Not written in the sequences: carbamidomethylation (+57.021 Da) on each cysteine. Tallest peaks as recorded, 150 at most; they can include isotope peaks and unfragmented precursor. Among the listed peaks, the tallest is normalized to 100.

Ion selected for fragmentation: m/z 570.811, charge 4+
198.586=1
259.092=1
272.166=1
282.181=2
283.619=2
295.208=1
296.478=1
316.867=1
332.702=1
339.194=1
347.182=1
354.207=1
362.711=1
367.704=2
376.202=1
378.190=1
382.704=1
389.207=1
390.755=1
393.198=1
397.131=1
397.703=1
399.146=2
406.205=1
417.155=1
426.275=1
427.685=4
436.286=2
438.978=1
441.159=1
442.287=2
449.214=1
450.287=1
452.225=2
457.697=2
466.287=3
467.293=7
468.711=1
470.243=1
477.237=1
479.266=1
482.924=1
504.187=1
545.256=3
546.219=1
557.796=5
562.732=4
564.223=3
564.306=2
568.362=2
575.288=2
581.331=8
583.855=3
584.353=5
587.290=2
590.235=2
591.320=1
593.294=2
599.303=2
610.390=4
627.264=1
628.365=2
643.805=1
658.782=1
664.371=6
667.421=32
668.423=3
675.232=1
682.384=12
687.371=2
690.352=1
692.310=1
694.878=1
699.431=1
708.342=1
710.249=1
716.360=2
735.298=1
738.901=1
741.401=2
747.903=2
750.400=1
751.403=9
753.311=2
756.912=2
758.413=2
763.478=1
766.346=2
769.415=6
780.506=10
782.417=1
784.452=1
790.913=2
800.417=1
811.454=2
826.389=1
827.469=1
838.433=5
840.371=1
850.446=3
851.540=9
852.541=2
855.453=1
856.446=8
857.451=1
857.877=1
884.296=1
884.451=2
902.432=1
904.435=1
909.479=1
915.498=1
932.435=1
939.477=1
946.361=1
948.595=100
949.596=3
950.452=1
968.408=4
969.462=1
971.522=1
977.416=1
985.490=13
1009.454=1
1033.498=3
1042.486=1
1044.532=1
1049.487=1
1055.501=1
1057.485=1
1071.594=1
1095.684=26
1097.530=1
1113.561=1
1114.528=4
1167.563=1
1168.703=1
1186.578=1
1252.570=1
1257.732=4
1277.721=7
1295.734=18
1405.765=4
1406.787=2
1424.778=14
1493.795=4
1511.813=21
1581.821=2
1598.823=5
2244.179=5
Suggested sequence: KGPALNTSSEEAFPALGPIKPR [very high, 99%]
Monoisotopic mass: 2279.2274 Da
Matched intensity: 66%
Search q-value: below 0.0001
Source protein: K Homology domain-containing protein (PDIGIT_LOCUS5230, A0A9W4XKT4)
Position in protein: 77-98
Organism: Periconia digitata
Measured neutral mass: 2279.215 Da
Order not shown by the fragments: K1-A4, I19-K20, P21-R22
Peak labels: 948.595 y9; 667.421 y6; 1511.813 y14; 1295.734 y12; 1424.778 y13; 985.490 b10; 682.384 b7; 780.506 y7; 751.403 b8-H2O; 851.540 y8; 581.331 b6; 856.446 b9; 467.293 b5; 1277.721 y12-H2O; 769.415 b8; 664.371 b7-H2O; 1598.823 y15; 838.433 b9-H2O; 1493.795 y14-H2O; 610.390 y5; 1114.528 b11; 949.596 y9 13C; 466.287 y9-NH3 2+; 850.446 y16 2+; 583.855 y11 2+; 668.423 y6 13C; 564.306 b6-NH3; 1406.787 y13-H2O; 436.286 internal-PIKP; 884.451 b18 2+; 1581.821 y15-NH3; 282.181 internal-PAL; 747.903 y14-NH3 2+; 852.541 y8 13C; 593.294 b12 2+; 790.913 y15-H2O 2+; 390.755 y7 2+; 1167.563 b12-H2O; 763.478 y7-NH3; 259.092 internal-EE; 426.275 y8 2+; 316.867 y9 3+; 272.166 y2; 376.202 b8-H2O 2+; 857.451 b9 13C; 354.207 b4

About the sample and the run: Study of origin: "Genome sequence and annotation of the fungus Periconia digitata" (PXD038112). This sample is of Periconia digitata origin. Conditions of this sample: strain: Y3 (CNCM I-4278); material: mycelium. Proteolysis: trypsin. Mass spectrometer used: timsTOF Pro.